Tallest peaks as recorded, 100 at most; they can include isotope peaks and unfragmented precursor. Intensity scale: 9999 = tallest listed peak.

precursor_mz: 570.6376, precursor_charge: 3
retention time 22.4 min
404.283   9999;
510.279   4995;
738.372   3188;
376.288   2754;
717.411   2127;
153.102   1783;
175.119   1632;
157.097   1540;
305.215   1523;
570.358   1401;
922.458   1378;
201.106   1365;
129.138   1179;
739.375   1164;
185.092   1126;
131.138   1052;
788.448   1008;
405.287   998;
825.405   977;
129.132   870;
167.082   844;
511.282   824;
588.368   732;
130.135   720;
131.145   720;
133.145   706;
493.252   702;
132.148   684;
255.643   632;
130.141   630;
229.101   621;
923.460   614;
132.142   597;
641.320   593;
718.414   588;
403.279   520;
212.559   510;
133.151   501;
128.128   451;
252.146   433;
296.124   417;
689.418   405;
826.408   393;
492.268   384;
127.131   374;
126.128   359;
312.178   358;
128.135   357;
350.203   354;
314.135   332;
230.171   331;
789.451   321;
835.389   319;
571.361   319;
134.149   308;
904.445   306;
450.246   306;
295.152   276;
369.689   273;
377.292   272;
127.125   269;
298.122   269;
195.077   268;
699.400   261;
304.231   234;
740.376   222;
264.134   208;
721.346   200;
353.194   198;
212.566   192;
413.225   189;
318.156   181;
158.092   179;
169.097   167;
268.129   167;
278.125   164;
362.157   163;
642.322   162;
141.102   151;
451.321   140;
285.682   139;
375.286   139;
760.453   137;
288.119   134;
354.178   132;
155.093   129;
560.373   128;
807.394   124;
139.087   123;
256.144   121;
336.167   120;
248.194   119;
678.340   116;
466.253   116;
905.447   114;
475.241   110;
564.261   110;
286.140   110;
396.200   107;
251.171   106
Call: [TMTpro]-VPSEAPSPMPTHR
Confidence in the match: 0.99
Other candidates: -
Chemical formula: C68[13C]7H121N19[15N]2O22S; Calculated monoisotopic mass: 1708.8891 Da; Matched intensity: 86%; Taxon: Rattus norvegicus; Neutral mass: 1708.891 Da
Fragment matches: 404.28 b1 | 510.28 y4 | 738.37 y6 | 376.29 a1 | 717.41 b4 | 175.12 y1 | 157.10 PS-CO internal | 305.22 cleaved tag | 922.46 y8 | 201.11 PM-CO internal | 129.14 tag reporter | 739.38 y6 M+1 | 185.09 PS internal | 131.14 tag reporter | 788.45 b5 | 405.29 b1 M+1 | 825.41 y7 | 129.13 tag reporter | 167.08 PS-H2O internal | 511.28 y4 M+1 | 588.37 b3 | 130.14 tag reporter | 131.15 tag reporter | 133.15 tag reporter | 493.25 y4-NH3 | 132.15 tag reporter | 255.64 y4++ | 130.14 tag reporter | 229.10 PM internal | 923.46 y8 M+1 | 132.14 tag reporter | 641.32 y5 | 718.41 b4 M+1 | 133.15 tag reporter | 128.13 tag reporter | 296.12 PSE-H2O internal | 689.42 a4 | 826.41 y7 M+1 | 492.27 y4-H2O | 127.13 tag reporter | 126.13 tag reporter | 312.18 y2 | 128.14 tag reporter | 314.14 PSE internal | 789.45 b5 M+1 | 134.15 tag reporter | 904.45 y8-H2O | 295.15 y2-NH3 | 369.69 y6++ | 377.29 a1 M+1 | 127.13 tag reporter | 699.40 b4-H2O | 740.38 y6 M+2 | 721.35 y6-NH3 | 413.23 y3 | 318.16 PTH-H2O internal | 158.09 y1-NH3 | 169.10 AP internal | 642.32 y5 M+1 | 141.10 AP-CO internal | 760.45 a5 | 288.12 SEA internal | 560.37 a3 | 807.39 y7-H2O | 256.14 y4++ M+1 | 336.17 PTH internal | 905.45 y8-H2O M+1 | 564.26 PMPTH internal | 396.20 y3-NH3

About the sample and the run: The biological source of the sample is Rattus norvegicus. The sample: material: whole brain. Digestion of the proteins employed trypsin. The mass spectrometer used was Orbitrap Fusion, with HCD as the fragmentation method.